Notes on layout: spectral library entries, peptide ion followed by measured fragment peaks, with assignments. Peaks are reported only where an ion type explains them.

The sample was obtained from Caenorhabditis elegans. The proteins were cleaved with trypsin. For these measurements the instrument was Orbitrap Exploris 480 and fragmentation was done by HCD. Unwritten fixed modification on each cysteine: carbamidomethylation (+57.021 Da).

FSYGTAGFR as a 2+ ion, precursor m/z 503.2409
858.406 (363) "y8"
840.400 (57) "y8-H2O"
771.374 (545) "y7"
753.362 (42) "y7-H2O"
608.311 (478) "y6"
590.300 (55) "y6-H2O"
551.291 (130) "y5"
533.274 (24) "y5-H2O"
494.237 (15) "precursor-H2O^2+"
450.244 (93) "y4"
420.702 (12) "y8-H2O^2+"
386.192 (21) "y7^2+"
380.157 (18) "b3-H2O"
379.207 (67) "y3"
377.185 (62) "y7-H2O^2+"
362.184 (11) "y3-NH3"
305.161 (11) "y2-NH3"
295.654 (22) "y6-H2O^2+"
267.144 (25) "y5-H2O^2+"
251.102 (20) "internal-SY"
235.106 (169) "b2"
230.112 (17) "internal-GTA"
223.107 (65) "internal-SY-CO"
221.091 (30) "internal-YG"
217.096 (28) "b2-H2O"
207.111 (342) "a2"
193.096 (15) "internal-YG-CO"
175.118 (109) "y1"
159.076 (13) "internal-GT"
158.091 (18) "y1-NH3"
141.065 (13) "internal-GT-H2O"
136.075 (535) "imm(Y)"
120.080 (1000) "imm(F)"
ID confidence: 0.99

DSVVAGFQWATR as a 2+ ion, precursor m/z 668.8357
1035.534 (502) "y9"
936.462 (1000) "y8"
865.425 (793) "y7"
808.405 (121) "y6"
661.339 (131) "y5"
533.280 (133) "y4"
511.253 (31) "b6-H2O"
401.200 (115) "b4"
347.203 (47) "y3"
302.133 (358) "b3"
284.122 (613) "b3-H2O"
276.165 (35) "y2"
274.140 (49) "a3"
228.132 (46) "internal-VAG"
203.065 (136) "b2"
199.143 (88) "internal-VV"
187.107 (76) "internal-SV"
185.055 (48) "b2-H2O"
175.118 (91) "y1"
175.071 (53) "a2"
171.148 (66) "internal-VV-CO"
171.112 (72) "internal-VA"
169.096 (29) "internal-SV-H2O"
159.091 (27) "imm(W)"
143.118 (68) "internal-VA-CO"
129.065 (34) "internal-AG"
120.081 (53) "imm(F)"
ID confidence: 0.99

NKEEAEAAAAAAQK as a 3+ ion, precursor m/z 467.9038
843.383 (238) "b8"
772.340 (518) "b7"
683.293 (120) "b6-H2O"
630.354 (482) "y7"
572.260 (305) "b5"
559.316 (1000) "y6"
544.269 (65) "a5"
501.231 (129) "b4"
488.280 (847) "y5"
483.215 (53) "b4-H2O"
449.201 (62) "b9-NH3^2+"
422.195 (155) "b8^2+"
417.242 (549) "y4"
386.675 (197) "b7^2+"
377.669 (56) "b7-H2O^2+"
351.156 (168) "b6^2+"
346.208 (285) "y3"
285.155 (137) "internal-AAAA"
275.170 (191) "y2"
271.139 (86) "internal-AAQ"
258.143 (189) "y2-NH3"
257.160 (110) "y2-H2O"
244.645 (81) "y5^2+"
243.141 (65) "b2"
226.117 (70) "b2-NH3"
214.117 (165) "internal-AAA"
147.112 (280) "y1"
130.086 (105) "y1-NH3"
129.101 (405) "y1-H2O"
ID confidence: 0.99

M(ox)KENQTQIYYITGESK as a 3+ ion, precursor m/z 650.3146
1201.600 (96) "y10"
1184.578 (59) "y10-NH3"
1152.535 (41) "b9"
1073.546 (352) "y9"
989.468 (182) "b8"
972.448 (59) "b8-NH3"
971.459 (29) "b8-H2O"
960.462 (889) "y8"
942.457 (31) "y8-H2O"
925.470 (39) "b8-CH4SO"
876.382 (408) "b7"
859.362 (109) "b7-NH3"
858.382 (59) "b7-H2O"
797.399 (886) "y7"
765.359 (35) "b12^2+"
748.328 (135) "b6"
731.305 (75) "b6-NH3"
730.317 (116) "b6-H2O"
647.278 (161) "b5"
634.337 (685) "y6"
630.258 (50) "b5-NH3"
616.319 (39) "y6-H2O"
592.302 (34) "y10-H2O^2+"
576.767 (33) "b9^2+"
568.261 (35) "b9-NH3^2+"
521.254 (667) "y5"
519.222 (61) "b4"
503.245 (63) "y5-H2O"
495.239 (117) "b8^2+"
486.725 (64) "b8-NH3^2+"
486.230 (38) "b8-H2O^2+"
440.219 (75) "internal-IYY"
438.694 (166) "b7^2+"
430.186 (175) "b7-NH3^2+"
429.690 (194) "b7-H2O^2+"
420.207 (288) "y4"
405.175 (35) "b3"
401.199 (35) "internal-ITGE"
374.668 (161) "b6^2+"
365.661 (279) "b6-H2O^2+"
363.186 (44) "y3"
345.175 (29) "y3-H2O"
327.132 (141) "internal-YY"
324.142 (71) "b5^2+"
315.630 (34) "b5-NH3^2+"
299.137 (175) "internal-YY-CO"
288.119 (36) "internal-TGE"
277.155 (88) "internal-IY"
276.136 (64) "b2"
249.158 (168) "internal-IY-CO"
234.143 (280) "y2"
230.112 (144) "internal-QT"
215.138 (44) "internal-IT"
212.139 (32) "b2-CH4SO"
212.102 (43) "internal-QT-H2O"
197.128 (35) "internal-IT-H2O"
147.112 (54) "y1"
136.075 (1000) "imm(Y)"
129.102 (146) "y1-H2O"
ID confidence: 0.99

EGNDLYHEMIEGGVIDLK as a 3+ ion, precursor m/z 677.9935
1185.496 (189) "b10-NH3"
1071.417 (653) "b9-H2O"
958.386 (190) "b8"
951.956 (222) "y17^2+"
943.548 (199) "y9"
940.368 (775) "b8-H2O"
830.461 (954) "y8"
752.385 (312) "y13^2+"
701.417 (1000) "y7"
488.304 (468) "y4"
430.172 (228) "internal-YHE"
398.128 (383) "b4-H2O"
375.221 (395) "y3"
283.103 (284) "b3-H2O"
260.196 (428) "y2"
243.131 (174) "internal-IE"
169.061 (224) "b2-H2O"
ID confidence: 0.99